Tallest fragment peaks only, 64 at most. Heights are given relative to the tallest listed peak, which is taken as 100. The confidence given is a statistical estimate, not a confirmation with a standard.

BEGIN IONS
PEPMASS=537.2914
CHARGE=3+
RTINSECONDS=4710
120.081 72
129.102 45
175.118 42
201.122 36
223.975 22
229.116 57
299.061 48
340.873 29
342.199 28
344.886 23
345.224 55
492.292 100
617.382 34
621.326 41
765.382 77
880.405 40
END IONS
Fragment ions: [(175.118, "y1 +R"), (345.224, "y3 +GI"), (492.292, "y4 +F"), (621.326, "y5 +E"), (765.382, "y7 +GS"), (880.405, "y8 +D"), (201.122, "internal DL-CO"), (229.116, "internal DL"), (342.199, "internal DLL"), (120.081, "Imm-F")]
Ranked matches:
1) FKDLLLDGSEFGIR 90%
Mods: none | Monoisotopic mass: 1608.8512 Da | Precursor mass error: +0.8 ppm | Share of listed intensity explained: 73% | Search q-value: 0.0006 | Precursor neutral mass: 1608.852 Da | Residues whose order the peaks leave open: F1-L6, G8-S9, G12-I13

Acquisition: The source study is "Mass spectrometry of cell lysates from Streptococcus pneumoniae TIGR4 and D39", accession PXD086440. Species in the dataset: Streptococcus pneumoniae TIGR4 and Streptococcus pneumoniae D39. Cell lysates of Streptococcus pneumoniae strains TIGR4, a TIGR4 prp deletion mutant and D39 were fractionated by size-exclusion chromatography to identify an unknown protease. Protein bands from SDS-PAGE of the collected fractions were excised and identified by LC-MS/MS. Conditions of this sample: strain: D39; genotype: wild type; material: cell lysate; extract: size-exclusion fractions 4-5, >10 kDa, SDS-PAGE band. The digesting enzyme was trypsin. MS instrument: Q Exactive HF | fragmentation: HCD.